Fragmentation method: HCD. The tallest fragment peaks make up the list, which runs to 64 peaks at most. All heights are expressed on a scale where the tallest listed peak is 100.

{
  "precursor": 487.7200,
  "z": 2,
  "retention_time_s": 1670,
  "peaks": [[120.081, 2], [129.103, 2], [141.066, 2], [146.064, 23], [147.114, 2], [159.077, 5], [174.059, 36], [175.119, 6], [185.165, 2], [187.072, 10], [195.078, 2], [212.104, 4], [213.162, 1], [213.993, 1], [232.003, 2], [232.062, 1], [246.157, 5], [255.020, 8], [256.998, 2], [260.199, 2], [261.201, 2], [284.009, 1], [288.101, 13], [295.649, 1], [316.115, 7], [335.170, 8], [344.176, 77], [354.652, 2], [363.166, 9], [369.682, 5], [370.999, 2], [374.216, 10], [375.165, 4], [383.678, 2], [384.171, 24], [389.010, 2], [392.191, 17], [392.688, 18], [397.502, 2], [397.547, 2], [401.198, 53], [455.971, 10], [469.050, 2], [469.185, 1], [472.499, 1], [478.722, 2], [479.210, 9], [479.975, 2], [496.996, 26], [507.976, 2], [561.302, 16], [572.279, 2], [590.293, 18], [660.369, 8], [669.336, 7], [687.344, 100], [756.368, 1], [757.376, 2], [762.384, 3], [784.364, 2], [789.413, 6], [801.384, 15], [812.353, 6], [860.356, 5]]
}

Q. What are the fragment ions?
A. 175.119 is y1, 246.157 is y2, 374.216 is y3, 590.293 is y5, 295.649 is y5^2, 687.344 is y6, 344.176 is y6^2, 801.384 is y7, 401.198 is y7^2, 174.059 is b1, 288.101 is b2, 572.279 is y5-H2O, 669.336 is y6-H2O, 335.170 is y6-H2O^2, 784.364 is y7-NH3, 392.191 is y7-H2O^2, 392.688 is y7-NH3^2, 146.064 is a1, 478.722 is prec-H2O^2, 479.210 is prec-NH3^2, 212.104 is int(NP)

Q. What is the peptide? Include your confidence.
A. [Acetyl]-MNPTDQAR (90%)

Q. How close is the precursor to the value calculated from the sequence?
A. Referenced to the computed m/z of 487.7216, the error is -3.4 ppm.

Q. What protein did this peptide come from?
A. WW domain-binding protein 11 (WBP11, Q9Y2W2), residues 15 to 22.